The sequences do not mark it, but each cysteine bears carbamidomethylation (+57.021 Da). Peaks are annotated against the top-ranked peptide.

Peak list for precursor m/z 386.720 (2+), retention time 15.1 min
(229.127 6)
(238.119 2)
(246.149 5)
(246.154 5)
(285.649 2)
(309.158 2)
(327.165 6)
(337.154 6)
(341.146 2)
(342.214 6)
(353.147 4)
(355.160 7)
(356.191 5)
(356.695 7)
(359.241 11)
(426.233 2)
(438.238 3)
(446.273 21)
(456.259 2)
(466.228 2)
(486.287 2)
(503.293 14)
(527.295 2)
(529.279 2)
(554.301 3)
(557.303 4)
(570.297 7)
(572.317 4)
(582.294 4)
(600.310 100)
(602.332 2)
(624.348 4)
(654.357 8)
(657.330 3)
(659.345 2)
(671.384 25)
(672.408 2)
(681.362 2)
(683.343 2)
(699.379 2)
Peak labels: 229.127 is y2-NH3, 246.154 is y2, 309.158 is b4-H2O, 327.165 is b4, 342.214 is y3-NH3, 359.241 is y3, 446.273 is y4, 503.293 is y5, 554.301 is y6-H2O, 572.317 is y6, 654.357 is y7-NH3, 671.384 is y7
Putative IDs:
1. TVS[-18.0106]GSIAR (probable, 90%)
Theoretical neutral mass: 771.4239 Da
Intensity explained: 37%
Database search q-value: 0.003

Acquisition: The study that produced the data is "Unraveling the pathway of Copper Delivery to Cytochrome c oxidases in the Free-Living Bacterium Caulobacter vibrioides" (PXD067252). The sample comes from Caulobacter vibrioides NA1000. Conditions of this sample: strain: NA1000; material: whole cells. Enzyme used for proteolysis: trypsin. Spectra were acquired on timsTOF Pro.